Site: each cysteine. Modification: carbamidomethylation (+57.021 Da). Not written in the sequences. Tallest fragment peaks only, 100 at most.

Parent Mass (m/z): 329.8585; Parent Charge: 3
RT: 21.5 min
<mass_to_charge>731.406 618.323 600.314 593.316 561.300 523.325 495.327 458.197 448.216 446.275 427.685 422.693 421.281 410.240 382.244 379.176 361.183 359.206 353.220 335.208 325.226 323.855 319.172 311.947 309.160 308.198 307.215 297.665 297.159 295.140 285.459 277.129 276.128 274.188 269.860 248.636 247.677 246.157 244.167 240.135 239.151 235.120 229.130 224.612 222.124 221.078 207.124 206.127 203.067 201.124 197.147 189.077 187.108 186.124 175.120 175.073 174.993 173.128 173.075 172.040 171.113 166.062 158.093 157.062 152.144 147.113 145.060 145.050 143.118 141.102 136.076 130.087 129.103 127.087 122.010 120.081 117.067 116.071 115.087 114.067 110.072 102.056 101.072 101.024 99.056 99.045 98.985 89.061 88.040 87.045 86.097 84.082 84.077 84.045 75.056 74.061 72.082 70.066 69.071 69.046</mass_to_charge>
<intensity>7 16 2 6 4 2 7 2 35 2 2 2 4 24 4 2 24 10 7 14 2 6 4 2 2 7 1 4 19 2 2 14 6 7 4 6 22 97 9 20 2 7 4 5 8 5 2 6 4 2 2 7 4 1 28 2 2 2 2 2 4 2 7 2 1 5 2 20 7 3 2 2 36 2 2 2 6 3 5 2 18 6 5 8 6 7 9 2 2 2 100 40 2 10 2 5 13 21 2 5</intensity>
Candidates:
* QKIGLSDAR | near certain
PTMs: none
Elemental formula: C41H74N14O14
Intensity explained: 53%
Protein: Polymerase delta-interacting protein 3 (POLDIP3, Q9BY77)
Position in protein: 58-66
Precursor neutral mass: 986.554 Da
Order taken from the database: Q1-K2
Explained peaks: [(84.045, "Imm-Q-NH3"), (84.082, "Imm-K-NH3"), (86.097, "Imm-L/I"), (88.040, "Imm-D"), (101.072, "a1"), (143.118, "internal-IG-CO"), (158.093, "y1-NH3"), (171.113, "internal-IG"), (173.128, "internal-LS-CO"), (175.073, "internal-SD-CO"), (175.120, "y1"), (201.124, "internal-LS"), (203.067, "internal-SD"), (224.612, "y4(2+)"), (229.130, "y2-NH3"), (239.151, "b2-H2O"), (240.135, "b2-NH3"), (246.157, "y2"), (323.855, "parent-H2O(3+)"), (353.220, "b3-NH3"), (361.183, "y3"), (410.240, "b4-NH3"), (448.216, "y4"), (523.325, "b5-NH3"), (561.300, "y5"), (600.314, "y6-H2O"), (618.323, "y6"), (731.406, "y7")]

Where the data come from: The sample was prepared from Homo sapiens. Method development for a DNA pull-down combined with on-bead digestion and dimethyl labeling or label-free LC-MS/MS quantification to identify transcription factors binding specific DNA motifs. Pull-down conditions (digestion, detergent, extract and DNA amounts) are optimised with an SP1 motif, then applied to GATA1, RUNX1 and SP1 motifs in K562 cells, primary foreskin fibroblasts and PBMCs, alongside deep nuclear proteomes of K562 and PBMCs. Recorded for this sample: treatment: SP1 motif DNA; method: label-free; reduction/alkylation: TCEP and MMTS. Proteolytic enzyme: trypsin. Fragmentation technique: HCD.